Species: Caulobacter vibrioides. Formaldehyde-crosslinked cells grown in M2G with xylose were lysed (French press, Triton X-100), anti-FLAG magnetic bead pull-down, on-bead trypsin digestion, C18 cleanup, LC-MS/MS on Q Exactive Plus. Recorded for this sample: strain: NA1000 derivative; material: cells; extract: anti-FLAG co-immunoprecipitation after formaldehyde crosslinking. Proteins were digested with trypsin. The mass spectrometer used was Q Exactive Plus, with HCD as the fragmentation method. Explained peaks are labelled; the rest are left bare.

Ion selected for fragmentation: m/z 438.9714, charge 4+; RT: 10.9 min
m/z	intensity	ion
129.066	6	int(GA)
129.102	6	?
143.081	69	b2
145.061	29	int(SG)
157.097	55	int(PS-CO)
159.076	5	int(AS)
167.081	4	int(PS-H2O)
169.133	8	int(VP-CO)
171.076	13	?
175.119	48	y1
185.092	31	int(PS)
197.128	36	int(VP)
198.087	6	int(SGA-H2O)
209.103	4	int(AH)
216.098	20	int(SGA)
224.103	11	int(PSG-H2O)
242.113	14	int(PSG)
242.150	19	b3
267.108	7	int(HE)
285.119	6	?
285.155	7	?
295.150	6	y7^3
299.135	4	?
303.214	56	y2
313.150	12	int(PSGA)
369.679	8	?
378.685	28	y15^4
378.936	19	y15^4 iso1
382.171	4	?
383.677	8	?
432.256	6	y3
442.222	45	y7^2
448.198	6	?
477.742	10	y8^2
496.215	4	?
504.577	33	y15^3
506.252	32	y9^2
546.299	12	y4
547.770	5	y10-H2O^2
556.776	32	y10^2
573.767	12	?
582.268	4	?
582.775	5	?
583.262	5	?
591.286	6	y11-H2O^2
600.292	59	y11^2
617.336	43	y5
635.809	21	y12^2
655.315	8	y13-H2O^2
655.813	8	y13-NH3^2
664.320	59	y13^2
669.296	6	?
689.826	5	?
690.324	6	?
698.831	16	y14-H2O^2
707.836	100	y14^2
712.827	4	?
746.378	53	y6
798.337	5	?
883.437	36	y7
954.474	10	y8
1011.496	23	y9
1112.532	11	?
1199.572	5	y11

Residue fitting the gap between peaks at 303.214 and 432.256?
The observed gap, 129.042, agrees with the residue mass of glutamate (E), 129.043.

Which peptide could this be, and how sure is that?
AAVPSGASTGAHEANEKR [very high]